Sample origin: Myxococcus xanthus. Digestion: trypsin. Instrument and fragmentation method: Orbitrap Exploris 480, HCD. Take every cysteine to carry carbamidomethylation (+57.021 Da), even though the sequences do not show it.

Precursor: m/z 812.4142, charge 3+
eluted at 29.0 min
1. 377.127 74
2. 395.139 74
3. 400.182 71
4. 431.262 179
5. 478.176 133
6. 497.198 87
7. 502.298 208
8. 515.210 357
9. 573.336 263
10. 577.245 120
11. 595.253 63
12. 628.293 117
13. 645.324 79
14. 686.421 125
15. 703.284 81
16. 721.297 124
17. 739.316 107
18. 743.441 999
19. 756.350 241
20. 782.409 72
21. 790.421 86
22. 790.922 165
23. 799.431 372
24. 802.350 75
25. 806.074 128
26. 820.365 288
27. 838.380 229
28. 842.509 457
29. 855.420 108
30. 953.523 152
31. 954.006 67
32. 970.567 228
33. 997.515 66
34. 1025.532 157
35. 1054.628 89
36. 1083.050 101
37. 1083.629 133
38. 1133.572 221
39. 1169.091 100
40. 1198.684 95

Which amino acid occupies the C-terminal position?
Residue: lysine (K).

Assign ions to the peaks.
431.26 y5, 502.30 y6, 573.34 y7, 686.42 y8, 743.44 y9, 842.51 y10, 970.57 y11, 1198.68 y13, 799.43 y17²⁺, 395.14 b3, 595.25 b5, 838.38 b8, 790.42 y17-H2O²⁺, 790.92 y17-NH3²⁺, 377.13 b3-H2O, 478.18 b4-H2O, 577.25 b5-H2O, 721.30 b7-H2O, 820.37 b8-H2O, 400.18 int PSNT, 515.21 int PSNTD, 628.29 int PSNTDL

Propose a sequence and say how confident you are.
* CSFTVSGVPSNTDLQVGLAAGGGLK (prob. 99%)

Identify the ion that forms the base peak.
m/z 743.441 is labelled y9, which refers to the last 9 residues (GLAAGGGLK), charge 1+.

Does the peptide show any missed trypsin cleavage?
None present.

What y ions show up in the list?
y5, y6, y7, y8, y9, y10, y11, y13 and y17.

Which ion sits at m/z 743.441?
The annotation at m/z 743.441 is y9, which stands for the last 9 residues (GLAAGGGLK), charge 1+.